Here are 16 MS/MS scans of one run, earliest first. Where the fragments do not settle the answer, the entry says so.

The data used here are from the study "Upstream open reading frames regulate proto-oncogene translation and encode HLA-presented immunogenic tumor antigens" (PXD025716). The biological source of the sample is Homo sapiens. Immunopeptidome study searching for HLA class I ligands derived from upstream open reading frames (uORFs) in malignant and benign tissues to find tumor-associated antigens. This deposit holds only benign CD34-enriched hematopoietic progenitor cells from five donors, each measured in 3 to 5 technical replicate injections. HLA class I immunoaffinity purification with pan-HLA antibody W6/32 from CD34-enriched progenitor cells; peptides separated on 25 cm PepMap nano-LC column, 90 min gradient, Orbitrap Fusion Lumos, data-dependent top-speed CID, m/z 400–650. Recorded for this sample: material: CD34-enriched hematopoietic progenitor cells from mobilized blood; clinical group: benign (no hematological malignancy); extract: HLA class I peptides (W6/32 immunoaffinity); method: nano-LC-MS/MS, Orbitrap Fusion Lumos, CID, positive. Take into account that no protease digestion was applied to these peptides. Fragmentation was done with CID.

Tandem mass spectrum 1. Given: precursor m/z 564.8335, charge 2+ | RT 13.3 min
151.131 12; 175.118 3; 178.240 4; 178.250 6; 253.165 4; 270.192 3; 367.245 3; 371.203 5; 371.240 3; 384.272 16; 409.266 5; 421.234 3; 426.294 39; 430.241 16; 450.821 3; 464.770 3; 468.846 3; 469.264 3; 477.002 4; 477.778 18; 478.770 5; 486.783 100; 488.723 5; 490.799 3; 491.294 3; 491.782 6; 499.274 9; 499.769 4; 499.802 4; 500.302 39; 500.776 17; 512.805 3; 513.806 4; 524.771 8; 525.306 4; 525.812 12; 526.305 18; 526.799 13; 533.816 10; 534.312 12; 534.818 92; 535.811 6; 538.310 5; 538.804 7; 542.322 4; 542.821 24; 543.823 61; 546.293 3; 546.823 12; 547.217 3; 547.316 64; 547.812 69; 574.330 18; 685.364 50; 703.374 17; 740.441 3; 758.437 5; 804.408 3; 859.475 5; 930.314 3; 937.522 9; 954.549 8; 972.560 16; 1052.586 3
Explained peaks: 175.118 (y1), 574.330 (y5), 703.374 (y6), 859.475 (y7), 430.241 (y7^2+), 972.560 (y8), 486.783 (y8^2+), 270.192 (b2), 426.294 (b3), 421.234 (b7^2+), 954.549 (b8), 477.778 (b8^2+), 371.240 (y3-H2O), 685.364 (y6-H2O), 253.165 (b2-NH3), 409.266 (b3-NH3), 538.310 (b4-NH3), 937.522 (b8-NH3), 469.264 (b8-NH3^2+)
What it could be: {"RLREGQTLR": "95%"}
Modifications: none; Bond coverage: 6 of 8

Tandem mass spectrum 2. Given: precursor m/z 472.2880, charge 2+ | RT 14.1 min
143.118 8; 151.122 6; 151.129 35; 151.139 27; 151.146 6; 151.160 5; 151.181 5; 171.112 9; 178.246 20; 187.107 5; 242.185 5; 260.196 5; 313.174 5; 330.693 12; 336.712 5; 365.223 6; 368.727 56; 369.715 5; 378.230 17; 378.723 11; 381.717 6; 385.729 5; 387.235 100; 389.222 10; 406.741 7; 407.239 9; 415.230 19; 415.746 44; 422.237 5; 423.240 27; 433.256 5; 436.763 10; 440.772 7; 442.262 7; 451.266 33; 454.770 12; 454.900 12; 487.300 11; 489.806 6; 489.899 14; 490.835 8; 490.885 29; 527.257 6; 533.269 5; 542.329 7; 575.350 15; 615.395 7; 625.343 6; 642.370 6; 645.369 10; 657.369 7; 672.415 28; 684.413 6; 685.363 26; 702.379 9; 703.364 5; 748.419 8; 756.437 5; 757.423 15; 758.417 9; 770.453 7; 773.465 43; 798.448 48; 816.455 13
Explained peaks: 615.395 (y6), 672.415 (y7), 336.712 (y7^2+), 773.465 (y8), 387.235 (y8^2+), 171.112 (b2), 442.262 (b5), 756.437 (y8-NH3), 378.230 (y8-H2O^2+), 378.723 (y8-NH3^2+), 143.118 (a2)
What it could be: {"GITGLSAGLR-(-0.98)": "90%", "AVTGKRAQL": "5%"}
Another sequence also explains some of the peaks.
Modifications: amidation on the C-terminus; Bond coverage: 4 of 9

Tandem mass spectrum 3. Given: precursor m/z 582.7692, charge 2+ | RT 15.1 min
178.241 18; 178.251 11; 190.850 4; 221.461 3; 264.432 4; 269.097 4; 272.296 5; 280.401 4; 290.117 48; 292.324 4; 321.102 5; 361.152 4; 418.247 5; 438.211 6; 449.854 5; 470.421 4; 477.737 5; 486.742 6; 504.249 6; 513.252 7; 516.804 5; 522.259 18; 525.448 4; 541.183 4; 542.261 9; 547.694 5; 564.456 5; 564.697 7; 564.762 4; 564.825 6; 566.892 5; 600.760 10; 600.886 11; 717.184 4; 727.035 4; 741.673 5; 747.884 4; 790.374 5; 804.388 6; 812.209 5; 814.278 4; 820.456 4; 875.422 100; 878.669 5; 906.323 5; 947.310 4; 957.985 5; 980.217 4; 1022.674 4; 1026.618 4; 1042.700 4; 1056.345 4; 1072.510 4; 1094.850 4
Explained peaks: no assignments
What it could be: no peptide assigned

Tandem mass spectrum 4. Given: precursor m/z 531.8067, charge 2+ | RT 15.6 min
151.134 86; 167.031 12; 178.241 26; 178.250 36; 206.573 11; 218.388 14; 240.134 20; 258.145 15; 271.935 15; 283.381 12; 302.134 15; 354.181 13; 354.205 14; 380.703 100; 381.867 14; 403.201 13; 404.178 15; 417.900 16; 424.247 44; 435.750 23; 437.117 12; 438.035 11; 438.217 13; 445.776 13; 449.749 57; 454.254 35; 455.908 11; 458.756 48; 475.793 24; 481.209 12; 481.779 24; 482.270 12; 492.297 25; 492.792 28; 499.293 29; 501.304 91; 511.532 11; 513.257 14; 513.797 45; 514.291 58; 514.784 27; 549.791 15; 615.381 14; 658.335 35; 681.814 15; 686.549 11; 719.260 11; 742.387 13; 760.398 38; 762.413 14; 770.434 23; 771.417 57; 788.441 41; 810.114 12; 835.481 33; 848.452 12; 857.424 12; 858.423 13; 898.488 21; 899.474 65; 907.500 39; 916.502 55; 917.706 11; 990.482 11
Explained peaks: no assignments
What it could be: no confident match

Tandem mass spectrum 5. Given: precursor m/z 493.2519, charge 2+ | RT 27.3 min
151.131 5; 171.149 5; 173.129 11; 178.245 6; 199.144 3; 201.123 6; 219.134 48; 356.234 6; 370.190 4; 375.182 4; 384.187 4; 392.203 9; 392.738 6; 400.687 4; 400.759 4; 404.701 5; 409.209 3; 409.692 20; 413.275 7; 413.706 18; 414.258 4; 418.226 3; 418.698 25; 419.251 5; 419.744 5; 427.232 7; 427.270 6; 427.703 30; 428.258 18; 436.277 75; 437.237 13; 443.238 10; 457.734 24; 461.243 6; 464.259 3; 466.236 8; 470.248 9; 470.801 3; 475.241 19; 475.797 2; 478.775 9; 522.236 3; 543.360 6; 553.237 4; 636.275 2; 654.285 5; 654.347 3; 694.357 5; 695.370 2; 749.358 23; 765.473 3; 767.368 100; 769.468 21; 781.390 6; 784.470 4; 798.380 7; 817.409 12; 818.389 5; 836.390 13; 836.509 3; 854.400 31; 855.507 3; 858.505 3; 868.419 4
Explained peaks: 654.347 (y6), 817.409 (y7), 409.209 (y7^2+), 457.734 (y8^2+), 694.357 (b6), 781.390 (b7), 868.419 (b8)
What it could be: {"APYKYASSV": "90%"}
Modifications: none; Bond coverage: 6 of 8
Probable second peptide in the scan: HSLDNSLSI, charge 2, m/z 493.25; its peaks: 219.134 (y2), 419.251 (y4), 654.285 (b6), 767.368 (b7), 854.400 (b8)

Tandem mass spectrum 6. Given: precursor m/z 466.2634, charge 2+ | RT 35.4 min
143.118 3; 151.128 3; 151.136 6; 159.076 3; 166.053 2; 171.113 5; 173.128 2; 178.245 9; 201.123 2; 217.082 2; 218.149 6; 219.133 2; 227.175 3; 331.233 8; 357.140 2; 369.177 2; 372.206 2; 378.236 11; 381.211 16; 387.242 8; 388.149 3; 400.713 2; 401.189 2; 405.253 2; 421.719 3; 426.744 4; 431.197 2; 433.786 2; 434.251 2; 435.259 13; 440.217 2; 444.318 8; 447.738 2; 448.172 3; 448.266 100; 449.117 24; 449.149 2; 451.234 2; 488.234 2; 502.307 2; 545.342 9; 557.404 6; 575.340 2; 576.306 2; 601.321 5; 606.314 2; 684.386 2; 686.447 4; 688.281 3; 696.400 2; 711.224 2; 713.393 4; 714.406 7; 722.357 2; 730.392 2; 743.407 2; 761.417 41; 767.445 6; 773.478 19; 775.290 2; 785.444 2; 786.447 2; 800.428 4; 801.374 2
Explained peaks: 219.133 (y2), 545.342 (y5), 761.417 (y7), 381.211 (y7^2+), 171.113 (b2), 713.393 (b7), 800.428 (b8), 400.713 (b8^2+), 201.123 (y2-H2O), 743.407 (y7-H2O), 372.206 (y7-H2O^2+), 369.177 (b4-H2O), 143.118 (a2)
What it could be: {"AVSEGRLSL": "65%", "none of these": "35%"}

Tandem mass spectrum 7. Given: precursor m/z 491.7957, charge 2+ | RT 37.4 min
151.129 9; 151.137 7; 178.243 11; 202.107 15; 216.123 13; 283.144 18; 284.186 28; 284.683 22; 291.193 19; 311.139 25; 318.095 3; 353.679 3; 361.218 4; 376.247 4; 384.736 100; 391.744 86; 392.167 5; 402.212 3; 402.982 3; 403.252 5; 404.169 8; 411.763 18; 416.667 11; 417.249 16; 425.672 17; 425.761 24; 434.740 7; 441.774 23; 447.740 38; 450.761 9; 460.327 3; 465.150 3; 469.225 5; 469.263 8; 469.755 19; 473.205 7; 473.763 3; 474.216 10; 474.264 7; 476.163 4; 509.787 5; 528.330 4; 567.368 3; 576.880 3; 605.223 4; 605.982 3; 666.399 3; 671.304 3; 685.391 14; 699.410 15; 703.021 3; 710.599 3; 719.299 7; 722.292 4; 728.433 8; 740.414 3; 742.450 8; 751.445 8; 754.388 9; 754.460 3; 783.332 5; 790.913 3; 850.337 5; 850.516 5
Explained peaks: no assignments
What it could be: not identified

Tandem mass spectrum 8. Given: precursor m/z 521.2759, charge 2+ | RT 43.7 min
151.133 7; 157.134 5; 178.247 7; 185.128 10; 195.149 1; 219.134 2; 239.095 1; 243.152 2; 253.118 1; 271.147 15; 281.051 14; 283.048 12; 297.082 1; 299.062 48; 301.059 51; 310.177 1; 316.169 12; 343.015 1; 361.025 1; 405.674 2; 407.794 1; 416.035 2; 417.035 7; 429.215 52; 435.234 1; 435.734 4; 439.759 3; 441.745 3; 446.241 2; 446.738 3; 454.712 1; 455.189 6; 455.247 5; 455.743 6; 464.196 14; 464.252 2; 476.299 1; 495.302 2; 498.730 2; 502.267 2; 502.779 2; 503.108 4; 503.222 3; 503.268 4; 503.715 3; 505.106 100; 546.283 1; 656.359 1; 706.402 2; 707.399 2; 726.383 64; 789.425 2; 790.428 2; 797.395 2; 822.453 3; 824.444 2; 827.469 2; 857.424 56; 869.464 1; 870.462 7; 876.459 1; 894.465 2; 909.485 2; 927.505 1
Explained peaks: no assignments
What it could be: unassigned

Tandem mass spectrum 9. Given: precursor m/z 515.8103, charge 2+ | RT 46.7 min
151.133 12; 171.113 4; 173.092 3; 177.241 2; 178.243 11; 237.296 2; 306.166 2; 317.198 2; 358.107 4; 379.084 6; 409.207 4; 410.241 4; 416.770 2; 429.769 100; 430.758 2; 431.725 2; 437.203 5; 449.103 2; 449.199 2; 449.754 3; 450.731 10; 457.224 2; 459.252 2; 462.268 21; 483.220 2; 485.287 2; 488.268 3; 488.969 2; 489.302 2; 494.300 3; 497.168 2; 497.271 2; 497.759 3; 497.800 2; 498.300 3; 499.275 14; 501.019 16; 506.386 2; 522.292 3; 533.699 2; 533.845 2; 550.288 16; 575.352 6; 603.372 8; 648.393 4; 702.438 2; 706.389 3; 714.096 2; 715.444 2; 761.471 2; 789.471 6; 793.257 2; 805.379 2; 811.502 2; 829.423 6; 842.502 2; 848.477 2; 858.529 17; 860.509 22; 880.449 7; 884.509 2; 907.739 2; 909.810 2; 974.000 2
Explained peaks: 603.372 (y5), 702.438 (y6), 789.471 (y7), 860.509 (y8), 430.758 (y8^2+), 171.113 (b2), 884.509 (b9), 842.502 (y8-H2O), 410.241 (b5-H2O)
What it could be: {"AVASVTEILK": "90%"}
Modifications: none; Bond coverage: 5 of 9

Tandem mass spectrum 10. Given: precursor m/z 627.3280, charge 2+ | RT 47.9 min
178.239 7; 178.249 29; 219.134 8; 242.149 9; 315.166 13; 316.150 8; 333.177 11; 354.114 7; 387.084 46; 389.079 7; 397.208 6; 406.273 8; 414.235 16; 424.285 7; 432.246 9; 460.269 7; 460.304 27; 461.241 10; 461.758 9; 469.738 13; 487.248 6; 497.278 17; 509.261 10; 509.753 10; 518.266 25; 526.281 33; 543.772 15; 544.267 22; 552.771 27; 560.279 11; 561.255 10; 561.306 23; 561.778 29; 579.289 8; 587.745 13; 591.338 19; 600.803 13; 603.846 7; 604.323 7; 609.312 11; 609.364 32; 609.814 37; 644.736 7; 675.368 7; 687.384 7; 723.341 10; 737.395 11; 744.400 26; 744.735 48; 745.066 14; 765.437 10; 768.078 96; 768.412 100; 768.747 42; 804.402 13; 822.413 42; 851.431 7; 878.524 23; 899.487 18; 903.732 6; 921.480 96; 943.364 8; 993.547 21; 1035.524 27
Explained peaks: no assignments
What it could be: unknown

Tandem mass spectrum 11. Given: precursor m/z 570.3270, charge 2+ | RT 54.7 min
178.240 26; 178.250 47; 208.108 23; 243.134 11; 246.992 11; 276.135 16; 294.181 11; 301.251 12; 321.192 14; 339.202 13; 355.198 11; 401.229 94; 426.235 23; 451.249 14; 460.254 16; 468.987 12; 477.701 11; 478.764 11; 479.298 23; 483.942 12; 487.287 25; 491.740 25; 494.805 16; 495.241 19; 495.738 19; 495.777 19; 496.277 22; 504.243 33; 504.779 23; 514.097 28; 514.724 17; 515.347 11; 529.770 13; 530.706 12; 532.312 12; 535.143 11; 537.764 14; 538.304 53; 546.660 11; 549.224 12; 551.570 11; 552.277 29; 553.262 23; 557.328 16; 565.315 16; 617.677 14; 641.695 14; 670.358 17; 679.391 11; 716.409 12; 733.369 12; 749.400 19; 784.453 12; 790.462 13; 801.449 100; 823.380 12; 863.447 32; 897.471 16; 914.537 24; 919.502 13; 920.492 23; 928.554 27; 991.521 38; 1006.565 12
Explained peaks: no assignments
What it could be: no confident match

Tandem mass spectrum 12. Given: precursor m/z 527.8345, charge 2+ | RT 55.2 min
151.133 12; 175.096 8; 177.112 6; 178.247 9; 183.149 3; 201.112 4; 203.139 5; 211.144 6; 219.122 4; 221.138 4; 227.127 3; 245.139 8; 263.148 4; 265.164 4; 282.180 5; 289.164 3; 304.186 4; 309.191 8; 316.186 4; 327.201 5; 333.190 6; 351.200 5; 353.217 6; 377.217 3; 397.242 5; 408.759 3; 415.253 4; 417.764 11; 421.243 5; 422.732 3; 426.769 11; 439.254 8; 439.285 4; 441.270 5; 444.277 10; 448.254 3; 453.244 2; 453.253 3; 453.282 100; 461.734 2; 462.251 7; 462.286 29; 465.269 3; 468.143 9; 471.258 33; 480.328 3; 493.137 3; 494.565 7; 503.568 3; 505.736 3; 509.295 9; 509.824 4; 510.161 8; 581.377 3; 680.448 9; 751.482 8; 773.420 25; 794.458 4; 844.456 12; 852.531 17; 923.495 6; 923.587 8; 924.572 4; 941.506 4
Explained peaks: 203.139 (y2), 304.186 (y3), 480.328 (b4), 581.377 (b5), 680.448 (b6), 751.482 (b7), 852.531 (b8), 426.769 (b8^2+), 462.286 (b9^2+), 417.764 (b8-H2O^2+), 453.282 (b9-H2O^2+)
What it could be: {"RPLLTVATAL": "99%"}
Modifications: none; Bond coverage: 6 of 9

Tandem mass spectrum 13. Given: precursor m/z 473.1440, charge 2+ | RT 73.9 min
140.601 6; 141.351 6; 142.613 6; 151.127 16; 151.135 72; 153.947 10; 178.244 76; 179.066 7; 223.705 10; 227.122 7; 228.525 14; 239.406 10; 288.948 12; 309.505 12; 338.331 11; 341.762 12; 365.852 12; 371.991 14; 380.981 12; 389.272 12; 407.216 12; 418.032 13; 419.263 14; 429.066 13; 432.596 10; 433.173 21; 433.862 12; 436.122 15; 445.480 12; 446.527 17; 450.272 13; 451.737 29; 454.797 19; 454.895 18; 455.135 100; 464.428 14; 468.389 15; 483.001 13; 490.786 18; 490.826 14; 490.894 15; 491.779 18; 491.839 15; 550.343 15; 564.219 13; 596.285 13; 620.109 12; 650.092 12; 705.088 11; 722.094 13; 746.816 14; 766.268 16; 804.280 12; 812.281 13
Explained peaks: no assignments
What it could be: no confident match

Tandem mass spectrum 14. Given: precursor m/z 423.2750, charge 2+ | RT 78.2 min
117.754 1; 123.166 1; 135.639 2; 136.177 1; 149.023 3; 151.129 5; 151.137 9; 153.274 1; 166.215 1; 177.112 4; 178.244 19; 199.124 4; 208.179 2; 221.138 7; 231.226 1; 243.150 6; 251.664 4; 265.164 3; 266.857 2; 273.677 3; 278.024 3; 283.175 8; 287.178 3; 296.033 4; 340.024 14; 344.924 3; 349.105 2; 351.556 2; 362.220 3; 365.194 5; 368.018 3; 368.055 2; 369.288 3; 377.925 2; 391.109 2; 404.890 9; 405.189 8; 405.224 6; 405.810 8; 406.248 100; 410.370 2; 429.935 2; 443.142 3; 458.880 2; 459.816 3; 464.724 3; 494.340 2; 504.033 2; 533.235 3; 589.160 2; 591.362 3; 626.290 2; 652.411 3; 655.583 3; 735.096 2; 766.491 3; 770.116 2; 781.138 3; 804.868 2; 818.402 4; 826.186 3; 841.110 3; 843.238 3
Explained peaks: no assignments
What it could be: no peptide assigned

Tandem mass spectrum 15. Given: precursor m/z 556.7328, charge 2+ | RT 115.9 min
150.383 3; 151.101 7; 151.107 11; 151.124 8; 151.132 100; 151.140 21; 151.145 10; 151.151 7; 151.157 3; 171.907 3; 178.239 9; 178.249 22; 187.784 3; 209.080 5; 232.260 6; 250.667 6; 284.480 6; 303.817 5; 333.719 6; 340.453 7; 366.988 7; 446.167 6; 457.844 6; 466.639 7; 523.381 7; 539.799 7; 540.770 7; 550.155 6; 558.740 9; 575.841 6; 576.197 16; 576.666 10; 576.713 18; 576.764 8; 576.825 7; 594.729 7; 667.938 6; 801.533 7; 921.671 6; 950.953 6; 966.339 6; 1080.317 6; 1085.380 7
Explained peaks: no assignments
What it could be: unknown

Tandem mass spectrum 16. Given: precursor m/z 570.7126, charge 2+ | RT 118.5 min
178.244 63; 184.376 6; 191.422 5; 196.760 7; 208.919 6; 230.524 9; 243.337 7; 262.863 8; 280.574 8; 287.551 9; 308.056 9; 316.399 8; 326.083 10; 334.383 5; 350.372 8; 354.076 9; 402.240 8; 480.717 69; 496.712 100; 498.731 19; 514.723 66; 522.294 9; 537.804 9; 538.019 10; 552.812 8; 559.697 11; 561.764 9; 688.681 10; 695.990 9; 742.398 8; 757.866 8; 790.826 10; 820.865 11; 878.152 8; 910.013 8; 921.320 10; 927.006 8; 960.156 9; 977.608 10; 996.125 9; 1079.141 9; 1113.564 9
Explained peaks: no assignments
What it could be: unknown